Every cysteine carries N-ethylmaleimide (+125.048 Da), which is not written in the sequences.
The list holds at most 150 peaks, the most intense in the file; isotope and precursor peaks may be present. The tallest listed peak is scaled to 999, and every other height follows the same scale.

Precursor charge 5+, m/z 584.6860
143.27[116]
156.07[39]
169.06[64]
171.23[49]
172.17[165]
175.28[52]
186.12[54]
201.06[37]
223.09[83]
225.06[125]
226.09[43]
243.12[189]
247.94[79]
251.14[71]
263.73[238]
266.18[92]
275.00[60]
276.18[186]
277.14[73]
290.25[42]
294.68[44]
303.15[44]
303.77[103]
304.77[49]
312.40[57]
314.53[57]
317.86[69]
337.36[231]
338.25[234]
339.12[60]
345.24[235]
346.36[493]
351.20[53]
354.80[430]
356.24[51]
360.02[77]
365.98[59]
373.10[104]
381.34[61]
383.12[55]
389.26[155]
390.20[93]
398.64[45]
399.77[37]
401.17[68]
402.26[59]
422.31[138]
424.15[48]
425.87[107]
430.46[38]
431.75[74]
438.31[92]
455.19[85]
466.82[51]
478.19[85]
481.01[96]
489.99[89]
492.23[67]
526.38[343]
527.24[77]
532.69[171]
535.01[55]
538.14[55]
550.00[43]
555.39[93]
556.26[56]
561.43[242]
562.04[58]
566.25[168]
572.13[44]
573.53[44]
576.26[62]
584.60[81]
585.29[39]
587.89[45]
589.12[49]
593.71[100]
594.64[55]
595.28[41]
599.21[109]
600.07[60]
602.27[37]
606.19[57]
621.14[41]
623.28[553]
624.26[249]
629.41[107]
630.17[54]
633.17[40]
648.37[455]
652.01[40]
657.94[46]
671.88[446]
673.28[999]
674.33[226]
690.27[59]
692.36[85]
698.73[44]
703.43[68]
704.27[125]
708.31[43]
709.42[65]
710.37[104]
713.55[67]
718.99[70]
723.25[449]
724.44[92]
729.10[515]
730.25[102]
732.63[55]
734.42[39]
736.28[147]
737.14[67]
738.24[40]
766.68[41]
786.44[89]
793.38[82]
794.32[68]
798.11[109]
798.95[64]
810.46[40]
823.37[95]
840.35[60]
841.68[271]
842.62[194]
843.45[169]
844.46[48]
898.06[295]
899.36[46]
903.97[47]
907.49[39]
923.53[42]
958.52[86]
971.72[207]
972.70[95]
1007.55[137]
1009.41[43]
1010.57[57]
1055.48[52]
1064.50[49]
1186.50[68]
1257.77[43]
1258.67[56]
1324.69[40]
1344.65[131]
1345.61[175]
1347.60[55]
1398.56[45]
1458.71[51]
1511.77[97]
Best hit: GAHN(+0.98)GQGLGNAFLSHISACDGIFHLTR (almost certain, 98%)
Explained intensity: 46%; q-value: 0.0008; Precursor neutral mass: 2918.394 Da
Identified fragments:
673.28,y5
623.28,b7
729.10,y19 3+
648.37,y16 3+
671.88,y17 3+
526.38,y4
898.06,y15 2+
841.68,y14 2+
624.26,b7 isotope
561.43,y14 3+
263.73,y4 2+
337.36,y5 2+
674.33,y5 isotope
971.72,y16 2+
276.18,y2
843.45,y7
566.25,b6
389.26,y3
736.28,b8
422.31,y7 2+
1344.65,y11
599.21,y15 3+
798.11,y13 2+
629.41,y10 2+
823.37,b17-NH3 2+ or b17-H2O 2+
266.18,b3
438.31,b5
489.99,b11 2+
786.44,y6
958.52,y8
793.38,b9
527.24,y4 isotope
1186.50,y9
737.14,b8 isotope
175.28,y1
844.46,y7 isotope
907.49,b10

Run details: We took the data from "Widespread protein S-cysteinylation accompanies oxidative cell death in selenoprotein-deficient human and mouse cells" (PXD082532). Species in the dataset: Homo sapiens and Mus musculus. Sample conditions: extract: in-gel tryptic digest. Proteolytic enzyme: trypsin. Fragmentation was carried out by HCD, with Orbitrap Fusion Lumos as the instrument. Fragment m/z values are accurate only to about 0.5.